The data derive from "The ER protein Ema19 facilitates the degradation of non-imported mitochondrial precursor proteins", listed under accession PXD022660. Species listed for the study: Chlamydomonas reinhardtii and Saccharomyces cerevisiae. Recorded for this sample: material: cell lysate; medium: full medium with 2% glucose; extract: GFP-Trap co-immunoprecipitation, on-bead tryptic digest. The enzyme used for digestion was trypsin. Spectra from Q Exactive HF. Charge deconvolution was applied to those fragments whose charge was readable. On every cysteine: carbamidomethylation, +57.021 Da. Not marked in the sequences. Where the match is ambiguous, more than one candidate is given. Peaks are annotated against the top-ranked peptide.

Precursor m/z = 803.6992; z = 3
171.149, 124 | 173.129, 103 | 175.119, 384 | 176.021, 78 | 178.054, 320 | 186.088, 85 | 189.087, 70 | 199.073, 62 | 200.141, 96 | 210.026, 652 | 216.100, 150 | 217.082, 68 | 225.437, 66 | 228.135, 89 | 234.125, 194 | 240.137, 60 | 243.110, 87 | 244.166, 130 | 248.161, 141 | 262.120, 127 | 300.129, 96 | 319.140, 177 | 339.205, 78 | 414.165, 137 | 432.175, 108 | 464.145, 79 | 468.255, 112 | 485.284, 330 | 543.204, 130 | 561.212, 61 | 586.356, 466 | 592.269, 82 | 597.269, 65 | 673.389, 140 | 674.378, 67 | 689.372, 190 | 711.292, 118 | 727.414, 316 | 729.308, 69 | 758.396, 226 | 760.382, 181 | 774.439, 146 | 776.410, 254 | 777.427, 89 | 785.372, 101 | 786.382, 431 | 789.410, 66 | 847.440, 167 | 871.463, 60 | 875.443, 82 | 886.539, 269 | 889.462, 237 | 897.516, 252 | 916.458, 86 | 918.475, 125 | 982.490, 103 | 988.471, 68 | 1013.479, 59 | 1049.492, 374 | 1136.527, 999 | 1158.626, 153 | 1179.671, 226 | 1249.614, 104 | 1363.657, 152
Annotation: 1136.527 = y10+; 586.356 = y5+; 1049.492 = y9+; 889.462 = y8+; 1363.657 = y12+; 774.439 = y7+; 248.161 = y2+; 673.389 = y6+; 414.165 = b4-H2O+; 543.204 = b5-H2O+; 432.175 = b4+; 1249.614 = y11+; 300.129 = internal NNA; 464.145 = internal SCDT; 339.205 = internal PLQ; 189.087 = a2+; 729.308 = b7-H2O+; 217.082 = b2+; 199.073 = b2-H2O+; 561.212 = b5+; 871.463 = y8-H2O+
Best hit: DTNTESVNNANISCDTSPLQTK
Confidence in the match: very strong
Lower-ranked matches: n/a
Molecular formula: C95H157N29O42S | Theoretical neutral mass: 2408.0762 Da | Precursor error: -0.2 ppm | Bond coverage: 12 of 21 | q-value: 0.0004 | Observed mass: 2408.076 Da | Order taken from the database: D1-T2, N3-T4, S6-A10, P18-Q20, T21-K22